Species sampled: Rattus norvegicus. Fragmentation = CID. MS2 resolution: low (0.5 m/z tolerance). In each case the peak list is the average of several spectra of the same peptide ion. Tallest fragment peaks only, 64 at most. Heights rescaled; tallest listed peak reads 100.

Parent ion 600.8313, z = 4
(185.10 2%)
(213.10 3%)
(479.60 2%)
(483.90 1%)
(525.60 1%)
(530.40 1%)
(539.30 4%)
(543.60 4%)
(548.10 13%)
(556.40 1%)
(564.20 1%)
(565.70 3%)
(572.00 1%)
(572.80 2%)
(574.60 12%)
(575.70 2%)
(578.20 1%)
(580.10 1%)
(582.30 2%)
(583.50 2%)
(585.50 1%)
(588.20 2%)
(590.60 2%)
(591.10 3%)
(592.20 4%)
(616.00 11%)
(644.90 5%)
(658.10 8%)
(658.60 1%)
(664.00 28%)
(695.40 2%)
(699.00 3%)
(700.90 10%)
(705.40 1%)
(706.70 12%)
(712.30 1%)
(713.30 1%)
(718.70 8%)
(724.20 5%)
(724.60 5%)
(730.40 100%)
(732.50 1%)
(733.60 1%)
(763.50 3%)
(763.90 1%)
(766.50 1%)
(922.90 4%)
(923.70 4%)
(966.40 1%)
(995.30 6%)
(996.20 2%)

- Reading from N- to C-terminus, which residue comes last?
  L/I = leucine or isoleucine.

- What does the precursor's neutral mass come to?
  It is 2399.296 Da, since (m/z − 1.00728) × 4 gives that value.

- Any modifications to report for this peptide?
  No, nothing to report.

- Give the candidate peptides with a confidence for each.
  #1 LVAQGSPPLKEWQSLAGPHGSKL (0.99)

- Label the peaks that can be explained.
  213.10: b2+ | 548.10: y11++ | 583.50: y16+++ | 616.00: y17+++ | 664.00: y19+++ | 706.70: y20+++ | 730.40: y21+++ | 922.90: y17++ | 995.30: y19++

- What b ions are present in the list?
  b2.

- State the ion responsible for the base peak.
  The peak at m/z 730.40 comes from y21+++, that is, the last 21 residues (AQGSPPLKEWQSLAGPHGSKL), charge 3+.

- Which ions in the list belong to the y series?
  y11, y16, y17, y19, y20 and y21.

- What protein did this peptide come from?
  Peroxisomal bifunctional enzyme (Ehhadh, P07896), residues 700 to 722.